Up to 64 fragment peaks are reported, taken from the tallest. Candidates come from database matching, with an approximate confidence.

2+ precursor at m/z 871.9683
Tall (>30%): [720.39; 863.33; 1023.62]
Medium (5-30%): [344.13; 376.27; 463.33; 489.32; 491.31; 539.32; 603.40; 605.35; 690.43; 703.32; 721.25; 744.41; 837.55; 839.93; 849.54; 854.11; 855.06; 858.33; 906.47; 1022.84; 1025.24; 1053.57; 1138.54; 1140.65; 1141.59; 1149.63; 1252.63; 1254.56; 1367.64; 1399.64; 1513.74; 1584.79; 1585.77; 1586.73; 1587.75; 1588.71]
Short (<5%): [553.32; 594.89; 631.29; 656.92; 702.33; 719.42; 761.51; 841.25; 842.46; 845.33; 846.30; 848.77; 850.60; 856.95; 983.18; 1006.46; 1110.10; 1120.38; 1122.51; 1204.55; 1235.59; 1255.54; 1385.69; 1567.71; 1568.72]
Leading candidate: [TMT6plex]-NFNDWFSNIK[TMT6plex]
Chance of being right: 99%
Mods: a TMT 6/10/11-plex tag on the N-terminus and a TMT 6/10/11-plex tag on K10
Chemical formula: C76[13C]8H121N17[15N]2O21
Monoisotopic mass: 1741.9194 Da
Explained intensity: 67%
Backbone bonds with an ion: 9 of 9
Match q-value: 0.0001
Source protein: Nesprin-2 (SYNE2, Q8WXH0)
Residues: 1846-1855
Explained peaks:
  344.13 b(1)
  376.27 y(1)
  463.33 a(2)
  489.32 y(2)
  491.31 b(2)
  603.40 y(3)
  605.35 b(3)
  690.43 y(4)
  702.33 b(4)-H2O
  703.32 b(4)-NH3
  720.39 b(4)
  721.25 b(4) 13C
  837.55 y(5)
  863.33 precursor-H2O 2+
  906.47 b(5)
  1006.46 y(6)-NH3
  1023.62 y(6)
  1053.57 b(6)
  1122.51 b(7)-H2O
  1138.54 y(7)
  1140.65 b(7)
  1235.59 y(8)-NH3
  1252.63 y(8)
  1254.56 b(8)
  1255.54 b(8) 13C
  1367.64 b(9)
  1399.64 y(9)

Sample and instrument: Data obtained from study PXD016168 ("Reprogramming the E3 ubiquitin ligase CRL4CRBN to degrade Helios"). Biological source: Homo sapiens. The sample: run type: fraction series; strain: Jurkat; material: cells; health: T-cell acute lymphoblastic leukemia cell line; time: 4 hours; tmt channels: vehicle (DMSO) x3, ALV1 1 µM, ALV2 1 µM; fraction: 3. Protease: trypsin. Spectra from Orbitrap Fusion Lumos, fragmentation method CID. The fragment scans are low resolution (about ±0.5 m/z).